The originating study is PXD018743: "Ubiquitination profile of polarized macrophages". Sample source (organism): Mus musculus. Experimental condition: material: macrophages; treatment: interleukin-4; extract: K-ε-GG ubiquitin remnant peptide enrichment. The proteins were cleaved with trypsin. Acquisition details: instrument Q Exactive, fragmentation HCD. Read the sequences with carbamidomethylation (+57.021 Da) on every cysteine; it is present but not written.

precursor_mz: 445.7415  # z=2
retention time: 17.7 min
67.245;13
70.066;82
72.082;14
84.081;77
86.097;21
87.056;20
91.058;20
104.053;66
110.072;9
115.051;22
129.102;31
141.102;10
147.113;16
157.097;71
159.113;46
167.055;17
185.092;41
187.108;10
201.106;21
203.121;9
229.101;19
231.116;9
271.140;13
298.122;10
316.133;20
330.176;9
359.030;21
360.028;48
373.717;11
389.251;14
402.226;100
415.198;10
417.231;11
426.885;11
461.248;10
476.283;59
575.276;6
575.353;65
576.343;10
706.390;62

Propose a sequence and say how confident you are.
SPMVSK(+114.04)K (prob. 99%)

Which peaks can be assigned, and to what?
402.226: y6²⁺, 70.066: P immonium, 84.081: K-NH3 immonium, 157.097: a2, 104.053: M immonium, 575.353: y4, 706.390: y5, 476.283: y3, 159.113: int(VS-CO), 185.092: b2, 129.102: y1-H2O, 201.106: int(PM-CO), 316.133: b3, 229.101: int(PM), 147.113: y1, 72.082: V immonium, 389.251: y2, 298.122: b3-H2O, 187.108: int(VS), 415.198: b4, 203.121: int(MV-CO), 231.116: int(MV), 330.176: int(SK(+114.04))

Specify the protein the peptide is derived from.
WD repeat-containing protein 81 (Wdr81, Q5ND34), residues 829 to 835.

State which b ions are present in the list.
b2, b3 and b4.

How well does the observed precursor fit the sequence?
From the calculated m/z, 445.7418, an error of -0.8 ppm follows.